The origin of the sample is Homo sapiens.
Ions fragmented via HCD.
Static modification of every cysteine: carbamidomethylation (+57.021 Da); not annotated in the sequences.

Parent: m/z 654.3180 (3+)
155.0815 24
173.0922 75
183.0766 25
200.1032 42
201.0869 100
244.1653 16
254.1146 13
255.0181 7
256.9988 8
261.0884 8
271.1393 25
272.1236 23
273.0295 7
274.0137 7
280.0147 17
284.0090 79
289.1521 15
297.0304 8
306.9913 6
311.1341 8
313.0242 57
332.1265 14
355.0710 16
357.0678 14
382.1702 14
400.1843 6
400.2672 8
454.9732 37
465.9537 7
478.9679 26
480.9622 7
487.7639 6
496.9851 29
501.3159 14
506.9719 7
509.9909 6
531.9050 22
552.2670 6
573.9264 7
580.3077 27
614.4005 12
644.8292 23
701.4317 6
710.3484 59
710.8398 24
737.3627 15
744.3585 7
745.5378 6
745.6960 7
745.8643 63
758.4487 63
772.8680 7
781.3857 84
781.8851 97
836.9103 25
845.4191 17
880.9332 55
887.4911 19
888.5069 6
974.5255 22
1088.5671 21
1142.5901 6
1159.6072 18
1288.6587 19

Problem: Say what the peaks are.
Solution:
- 244.1653: y_2 +PK
- 400.2672: y_3 +R
- 501.3159: y_4 +T
- 614.4005: y_5 +L
- 701.4317: y_6 +S
- 758.4487: y_7 +G
- 887.4911: y_8 +E
- 974.5255: y_9 +S
- 487.7639: y_9^2
- 1088.5671: y_10 +N
- 1159.6072: y_11 +A
- 580.3077: y_11^2
- 1288.6587: y_12 +E
- 644.8292: y_12^2
- 710.3484: y_13^2 +M
- 745.8643: y_14^2 +A
- 781.3857: y_15^2 +A
- 845.4191: y_16^2 +Q
- 880.9332: y_17^2 +A
- 201.0869: b_2 +AE
- 272.1236: b_3 +A
- 400.1843: b_4 +Q
- 1142.5901: y_11-17
- 737.3627: y_14-17^2
- 772.8680: y_15-17^2
- 836.9103: y_16-17^2
- 183.0766: b_2-18
- 254.1146: b_3-18
- 382.1702: b_4-18
- 173.0922: a_2
- 200.1032: internal AQ
- 261.0884: internal ME
- 271.1393: internal AQA
- 332.1265: internal AME
- 781.8851: y_15^2+i

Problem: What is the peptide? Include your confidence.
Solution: AEAQAAMEANSEGSLTRPK
ID confidence: 99%
Alternatives: n/a